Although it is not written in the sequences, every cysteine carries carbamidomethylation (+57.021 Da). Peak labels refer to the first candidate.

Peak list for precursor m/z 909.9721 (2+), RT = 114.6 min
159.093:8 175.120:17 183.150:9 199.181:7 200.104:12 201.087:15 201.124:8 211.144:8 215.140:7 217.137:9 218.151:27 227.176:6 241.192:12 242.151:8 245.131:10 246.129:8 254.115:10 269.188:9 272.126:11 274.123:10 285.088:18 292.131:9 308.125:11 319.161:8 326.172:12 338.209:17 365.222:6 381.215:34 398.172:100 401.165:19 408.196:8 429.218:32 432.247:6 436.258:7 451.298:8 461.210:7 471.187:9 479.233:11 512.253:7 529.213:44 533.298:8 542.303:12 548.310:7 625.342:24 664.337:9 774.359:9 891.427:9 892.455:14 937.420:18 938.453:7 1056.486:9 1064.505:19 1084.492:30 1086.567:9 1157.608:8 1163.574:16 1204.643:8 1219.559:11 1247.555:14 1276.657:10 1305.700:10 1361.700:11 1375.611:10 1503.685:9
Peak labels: 548.310 is y5, 1204.643 is y11, 1305.700 is y12, 201.087 is b2, 272.126 is b3, 401.165 is b4, 254.115 is b3-H2O
Best match: [Acetyl]-ASAELTSLDEVISNSLK
Certainty: 90%
Formula: C77H131N19O31
Calculated mass: 1817.9258 Da
Intensity explained: 9%
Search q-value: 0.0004
Protein: Beta-ureidopropionase (101737692, A0A8R1WJ61)
Position in protein: 2-18
Protein's organism: Bombyx mori
Precursor neutral mass: 1817.930 Da

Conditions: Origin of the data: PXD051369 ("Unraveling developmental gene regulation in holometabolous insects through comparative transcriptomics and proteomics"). Organism of origin: Bombyx mori. Experimental condition: material: whole animal; time: pupa, day 3 post-pupation; stage: pupa. Proteins were proteolysed with trypsin. Recorded with HCD fragmentation (instrument: Orbitrap Exploris 480).